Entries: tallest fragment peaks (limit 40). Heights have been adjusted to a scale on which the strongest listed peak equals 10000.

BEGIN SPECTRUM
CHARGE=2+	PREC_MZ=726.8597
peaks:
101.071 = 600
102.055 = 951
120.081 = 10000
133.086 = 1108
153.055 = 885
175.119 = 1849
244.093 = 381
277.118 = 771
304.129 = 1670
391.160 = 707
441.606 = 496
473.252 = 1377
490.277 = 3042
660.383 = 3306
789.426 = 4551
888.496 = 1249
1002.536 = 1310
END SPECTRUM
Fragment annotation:
y1 175.119
y4 490.277
y6 660.383
y7 789.426
y8 888.496
y9 1002.536
y4-NH3 473.252
b3-H2O 304.129
internal EN 244.093
internal FE 277.118
internal FEN 391.160
immonium E 102.055
immonium F 120.081
Best hit: SSFENVEGLPAFR (0.99)
Formula: C65H97N17O21
Calculated monoisotopic mass: 1451.7045 Da
Error: +0.2 ppm
Intensity explained: 91%
Bonds covered: 6 of 12
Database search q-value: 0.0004
Neutral mass: 1451.705 Da
Residues whose order the peaks leave open: S1-E4, G8-L9, P10-F12

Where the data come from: The sample is from Rattus norvegicus. Experimental condition: method: nanoLC-MS/MS, data-dependent acquisition, label-free. The protease here was trypsin.